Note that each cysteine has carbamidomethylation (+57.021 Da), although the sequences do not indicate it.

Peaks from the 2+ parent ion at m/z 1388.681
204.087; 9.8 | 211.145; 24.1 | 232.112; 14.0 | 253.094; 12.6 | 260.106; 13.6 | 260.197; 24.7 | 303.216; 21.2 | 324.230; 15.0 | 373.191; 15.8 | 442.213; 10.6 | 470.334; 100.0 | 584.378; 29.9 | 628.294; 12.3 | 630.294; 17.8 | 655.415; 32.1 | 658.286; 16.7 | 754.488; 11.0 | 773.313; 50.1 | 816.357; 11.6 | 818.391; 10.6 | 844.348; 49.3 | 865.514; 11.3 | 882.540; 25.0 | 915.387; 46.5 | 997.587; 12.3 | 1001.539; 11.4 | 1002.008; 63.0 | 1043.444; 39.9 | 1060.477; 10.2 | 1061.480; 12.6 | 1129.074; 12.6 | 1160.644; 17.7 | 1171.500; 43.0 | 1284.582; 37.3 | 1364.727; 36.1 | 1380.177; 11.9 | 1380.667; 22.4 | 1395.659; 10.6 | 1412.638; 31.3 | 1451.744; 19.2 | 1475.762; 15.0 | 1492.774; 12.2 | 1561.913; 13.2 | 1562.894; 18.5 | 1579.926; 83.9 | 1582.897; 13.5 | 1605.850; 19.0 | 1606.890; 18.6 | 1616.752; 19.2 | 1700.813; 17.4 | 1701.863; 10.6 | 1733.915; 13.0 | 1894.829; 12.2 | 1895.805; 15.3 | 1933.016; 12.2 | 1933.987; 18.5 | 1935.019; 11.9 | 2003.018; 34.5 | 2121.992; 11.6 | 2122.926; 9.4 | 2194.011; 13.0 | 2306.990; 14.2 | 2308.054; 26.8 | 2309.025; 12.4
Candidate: IYEDHDAAQQLQGFYDQVANPLLK
Reliability: 0.99
Modifications: none
Formula: C125H186N32O40
Calculated monoisotopic mass: 2775.3504 Da
Explained intensity: 58%
Measured neutral mass: 2775.347 Da
Residues the ladder does not order: I1-H5, G13-F14, P21-L22, L23-K24
Ion assignments:
ion	m/z
PL internal	211.145
DH internal	253.094
y2	260.197
PLL internal	324.230
y4	470.334
y5	584.378
y6	655.415
b5	658.286
y7	754.488
b6	773.313
a7	816.357
b7	844.348
y8-NH3	865.514
y8	882.540
b8	915.387
y9	997.587
b9	1043.444
b18^2	1061.480
y10	1160.644
b10	1171.500
b11	1284.582
y12	1364.727
p-NH3^2	1380.177
p-NH3^2 iso1	1380.667
b12	1412.638
y13-NH3	1475.762
y13	1492.774
y14	1605.850
b14	1616.752
y15	1733.915
b16	1894.829
y17	1933.016

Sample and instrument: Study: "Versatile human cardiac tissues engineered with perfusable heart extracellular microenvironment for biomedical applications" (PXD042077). Sample source (organism): Sus scrofa domesticus. Decellularized porcine heart extracellular matrix (HEM) hydrogel, used as a scaffold for engineered human cardiac tissues, was profiled by bottom-up proteomics. The design tests reproducibility across production batches from one donor (A#1–A#3) and across different donor hearts (A, B, C). Experimental condition: material: decellularized heart extracellular matrix hydrogel. Proteins were subjected to digestion with trypsin. Mass spectrometer: Q Exactive HF. Fragmentation method: HCD.